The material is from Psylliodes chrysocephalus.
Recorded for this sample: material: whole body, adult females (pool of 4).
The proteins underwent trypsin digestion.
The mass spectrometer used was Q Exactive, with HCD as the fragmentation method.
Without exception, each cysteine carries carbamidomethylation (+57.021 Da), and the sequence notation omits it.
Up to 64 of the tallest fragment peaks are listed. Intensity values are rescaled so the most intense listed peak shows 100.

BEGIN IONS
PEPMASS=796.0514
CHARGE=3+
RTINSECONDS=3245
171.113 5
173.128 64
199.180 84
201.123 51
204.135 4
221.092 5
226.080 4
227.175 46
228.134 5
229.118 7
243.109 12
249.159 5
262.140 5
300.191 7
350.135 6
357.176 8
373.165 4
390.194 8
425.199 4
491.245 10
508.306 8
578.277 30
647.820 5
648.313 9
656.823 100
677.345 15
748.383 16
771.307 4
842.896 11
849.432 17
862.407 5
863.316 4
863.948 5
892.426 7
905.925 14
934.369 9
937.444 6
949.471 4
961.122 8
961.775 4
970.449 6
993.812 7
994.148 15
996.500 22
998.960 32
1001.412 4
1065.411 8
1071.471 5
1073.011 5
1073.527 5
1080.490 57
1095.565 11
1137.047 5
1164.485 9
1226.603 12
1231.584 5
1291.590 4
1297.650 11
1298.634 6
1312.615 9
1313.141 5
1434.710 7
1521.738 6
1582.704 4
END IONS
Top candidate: LLYGESAMSHAMVFTAVSTNEK - high
Mods: none
Formula: C104H164N26O34S2
Theoretical neutral mass: 2385.1345 Da
Precursor error: -0.9 ppm
Share of listed intensity explained: 45%
Protein: Bleomycin hydrolase (PSYICH_LOCUS9097, A0A9P0CQS6)
Protein positions: 369-390
Species: Psylliodes chrysocephalus
Peak annotations:
390.194	y3
491.245	y4
578.277	y5
677.345	y6
748.383	y7
849.432	y8
996.500	y9
1095.565	y10
1226.603	y11
1297.650	y12
1434.710	y13
1521.738	y14
862.407	y16(2+)
905.925	y17(2+)
970.449	y18(2+)
1080.490	y20(2+)
227.175	b2
1291.590	b12
199.180	a2
171.113	internal AV
221.092	internal YG
350.135	internal YGE